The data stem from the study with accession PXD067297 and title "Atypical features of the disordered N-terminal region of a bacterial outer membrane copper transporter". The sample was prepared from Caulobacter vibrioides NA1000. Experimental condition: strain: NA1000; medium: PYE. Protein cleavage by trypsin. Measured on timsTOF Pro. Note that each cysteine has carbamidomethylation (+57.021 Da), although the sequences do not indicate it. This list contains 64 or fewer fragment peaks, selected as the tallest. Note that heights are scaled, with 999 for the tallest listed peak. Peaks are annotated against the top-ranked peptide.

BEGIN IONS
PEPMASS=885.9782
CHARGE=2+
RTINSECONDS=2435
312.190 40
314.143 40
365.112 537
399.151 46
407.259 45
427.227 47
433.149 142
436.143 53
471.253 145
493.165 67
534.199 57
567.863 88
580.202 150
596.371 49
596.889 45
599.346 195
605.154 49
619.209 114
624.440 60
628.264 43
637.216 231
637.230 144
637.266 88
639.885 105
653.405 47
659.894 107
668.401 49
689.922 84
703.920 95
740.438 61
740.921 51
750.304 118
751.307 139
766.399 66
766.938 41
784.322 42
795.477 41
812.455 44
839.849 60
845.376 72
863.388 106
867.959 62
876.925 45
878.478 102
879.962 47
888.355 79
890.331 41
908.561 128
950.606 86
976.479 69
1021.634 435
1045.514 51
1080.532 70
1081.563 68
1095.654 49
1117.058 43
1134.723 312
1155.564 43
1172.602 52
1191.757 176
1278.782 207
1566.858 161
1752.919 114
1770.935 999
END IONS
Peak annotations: {"365.112": "y3+ +CGE", "436.143": "y4+ +A", "493.165": "y5+ +G", "580.202": "y6+ +S", "637.230": "y7+ +G", "750.304": "y8+ +L", "863.388": "y9+ +L", "976.479": "y10+ +L", "1172.602": "y12+ +PV", "471.253": "b6+", "599.346": "b7+ +K", "795.477": "b9+ +PV", "908.561": "b10+ +L", "1021.634": "b11+ +L", "1134.723": "b12+ +L", "567.863": "b12++", "1191.757": "b13+ +G", "596.371": "b13++", "1278.782": "b14+ +S", "639.885": "b14++", "668.401": "b15++ +G", "703.920": "b16++ +A", "1566.858": "b17+ +C", "812.455": "b18++ +G", "619.209": "y7-H2O+", "845.376": "y9-H2O+", "659.894": "b15-NH3++", "1770.935": "precursor+"}
ID: ALGGATKPVLLLGSGACGE
Match confidence: very strong, 99%
Chemical formula: C76H131N21O25S
Calculated mass: 1769.9346 Da
Intensity explained: 67%
Bond coverage: 12 of 18
Protein match: Acetolactate synthase (CCNA_00397, A0A0H3C5S6)
Location: 193-211
Species: Caulobacter vibrioides
Specificity: one end was not made by the enzyme